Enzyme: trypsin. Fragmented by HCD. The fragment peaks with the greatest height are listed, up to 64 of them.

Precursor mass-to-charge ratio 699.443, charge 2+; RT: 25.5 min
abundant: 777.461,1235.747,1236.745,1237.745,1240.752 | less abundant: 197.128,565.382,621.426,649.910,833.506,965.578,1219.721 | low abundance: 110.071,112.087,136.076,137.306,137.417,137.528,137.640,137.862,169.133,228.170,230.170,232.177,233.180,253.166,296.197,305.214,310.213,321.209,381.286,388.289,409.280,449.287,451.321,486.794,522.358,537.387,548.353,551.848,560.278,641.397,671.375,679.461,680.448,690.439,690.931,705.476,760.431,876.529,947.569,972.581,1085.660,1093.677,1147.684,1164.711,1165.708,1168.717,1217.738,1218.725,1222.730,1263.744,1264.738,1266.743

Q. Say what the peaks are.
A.
mz,ion
451.321,y1 +K[+304.2071]
522.358,y2 +A
621.426,y3 +V
833.506,y5 +PD
551.848,y7^2 +IR
649.910,y9^2 +PV
197.128,b2 +VP
296.197,b3 +V
409.280,b4 +I
565.382,b5 +R
777.461,b7 +PD
876.529,b8 +V
947.569,b9 +A
972.581,y6-NH3
486.794,y6-NH3^2
1085.660,y7-NH3
641.397,y9-NH3^2
548.353,b5-NH3
760.431,b7-NH3
169.133,a2
381.286,a4
537.387,a5
690.439,prec-H2O^2
690.931,prec-NH3^2
310.213,internal-PVI
112.087,imm(R-NH3)
305.214,intact tag

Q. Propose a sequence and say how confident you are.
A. VPVIRPDVAK[+304.2071]
Estimated probability: 99%
Alternative assignments: n/a

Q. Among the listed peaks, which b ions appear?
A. b2, b3, b4, b5, b7, b8 and b9.